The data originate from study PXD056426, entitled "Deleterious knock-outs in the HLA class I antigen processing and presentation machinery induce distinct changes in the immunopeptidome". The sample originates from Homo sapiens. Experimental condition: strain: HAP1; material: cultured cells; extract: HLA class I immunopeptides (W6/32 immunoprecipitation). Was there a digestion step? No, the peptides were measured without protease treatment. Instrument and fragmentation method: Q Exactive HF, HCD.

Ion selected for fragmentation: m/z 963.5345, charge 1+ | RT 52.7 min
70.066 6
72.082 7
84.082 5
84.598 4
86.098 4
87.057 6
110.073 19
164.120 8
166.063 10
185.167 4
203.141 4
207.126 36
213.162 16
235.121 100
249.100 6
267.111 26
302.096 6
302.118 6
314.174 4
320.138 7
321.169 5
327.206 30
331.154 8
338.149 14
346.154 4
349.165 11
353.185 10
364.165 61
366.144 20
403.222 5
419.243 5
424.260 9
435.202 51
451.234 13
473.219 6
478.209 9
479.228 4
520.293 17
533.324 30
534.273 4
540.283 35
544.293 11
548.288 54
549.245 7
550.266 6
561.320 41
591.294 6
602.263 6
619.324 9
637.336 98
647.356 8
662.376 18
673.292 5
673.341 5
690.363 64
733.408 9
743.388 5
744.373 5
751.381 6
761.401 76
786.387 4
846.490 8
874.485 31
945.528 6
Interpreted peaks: immonium P (70.066), immonium V (72.082), immonium L/I (86.098), immonium N (87.057), immonium H (110.073), a2 (185.167), y2 (203.141), internal PH-28 (207.126), b2 (213.162), internal PH (235.121), internal HE-18 (249.100), internal HE (267.111), internal EAL (314.174), internal HEA-18 (320.138), b3 (327.206), internal HEA (338.149), internal PHE-18 (346.154), internal NPH (349.165), internal PHE (364.165), y4 (403.222), b4 (424.260), internal PHEA (435.202), internal HEAL (451.234), internal NPHE (478.209), a5 (533.324), y5 (540.283), b5-17 (544.293), internal PHEAL (548.288), b5 (561.320), y6-18 (619.324), y6 (637.336), a6 (662.376), b6-17 (673.341), b6 (690.363), a7 (733.408), b7-18 (743.388), b7-17 (744.373), y7 (751.381), b7 (761.401), a8 (846.490), b8 (874.485), parent-18 (945.528)
ID: VLNPHEALA (firm)
Modifications: none | Chemical formula: C43H70N12O13 | Monoisotopic mass: 962.5185 Da | Precursor error: +9.0 ppm | Matched intensity: 86% | Backbone bonds with an ion: 7 of 8 | Protein match: Receptor activity-modifying protein 2 (RAMP2, O60895) | Protein positions: 34-42 | Observed mass: 962.527 Da | Order not fixed by the main ion series: V1-L2